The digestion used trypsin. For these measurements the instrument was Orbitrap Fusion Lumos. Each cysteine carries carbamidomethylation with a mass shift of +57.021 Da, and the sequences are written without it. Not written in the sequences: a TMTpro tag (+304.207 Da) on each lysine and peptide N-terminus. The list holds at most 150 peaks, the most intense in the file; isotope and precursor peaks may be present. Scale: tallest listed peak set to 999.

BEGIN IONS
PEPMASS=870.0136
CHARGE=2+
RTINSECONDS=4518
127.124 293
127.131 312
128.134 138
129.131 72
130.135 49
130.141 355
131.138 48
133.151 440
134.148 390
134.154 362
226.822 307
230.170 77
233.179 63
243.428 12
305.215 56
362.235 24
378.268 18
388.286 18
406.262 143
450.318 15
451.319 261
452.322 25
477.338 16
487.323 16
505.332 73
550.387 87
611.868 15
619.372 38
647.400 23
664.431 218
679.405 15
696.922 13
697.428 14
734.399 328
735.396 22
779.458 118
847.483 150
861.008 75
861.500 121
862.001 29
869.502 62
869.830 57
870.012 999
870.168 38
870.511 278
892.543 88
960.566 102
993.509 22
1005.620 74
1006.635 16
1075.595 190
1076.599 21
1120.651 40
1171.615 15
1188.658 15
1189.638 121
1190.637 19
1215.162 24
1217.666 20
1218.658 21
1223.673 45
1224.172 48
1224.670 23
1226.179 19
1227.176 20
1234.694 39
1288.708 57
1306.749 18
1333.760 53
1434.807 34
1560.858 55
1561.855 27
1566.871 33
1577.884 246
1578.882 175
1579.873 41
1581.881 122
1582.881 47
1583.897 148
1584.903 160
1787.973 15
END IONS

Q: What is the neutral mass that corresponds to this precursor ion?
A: 1738.013 Da. Working: subtract the proton mass 1.00728 from the m/z, then multiply by 2.

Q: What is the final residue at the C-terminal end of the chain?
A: The residue is lysine (K).

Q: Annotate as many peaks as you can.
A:
451.319  y1
550.387  y2
664.431  y3
779.458  y4
892.543  y5
1005.620  y6
1120.651  y7
1234.694  y8
1333.760  y9
406.262  b1
505.332  b2
619.372  b3
734.399  b4
847.483  b5
960.566  b6
1075.595  b7
1189.638  b8
1288.708  b9
647.400  y3-NH3
1217.666  y8-NH3
487.323  b2-H2O
378.268  a1
477.338  a2
861.008  p-H2O 2+
861.500  p-NH3 2+
870.012  p 2+
305.215  tag ion
127.124  reporter
127.131  reporter
128.134  reporter
129.131  reporter
130.135  reporter
130.141  reporter
131.138  reporter
133.151  reporter
134.148  reporter
134.154  reporter
452.322  y1 M+1
735.396  b4 M+1
862.001  p-NH3 2+ M+1
870.511  p 2+ M+1
1076.599  b7 M+1
1190.637  b8 M+1

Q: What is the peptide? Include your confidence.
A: TVNDILDNVK - high

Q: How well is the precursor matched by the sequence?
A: theoretical_mz=870.0134; error=+0.3 ppm.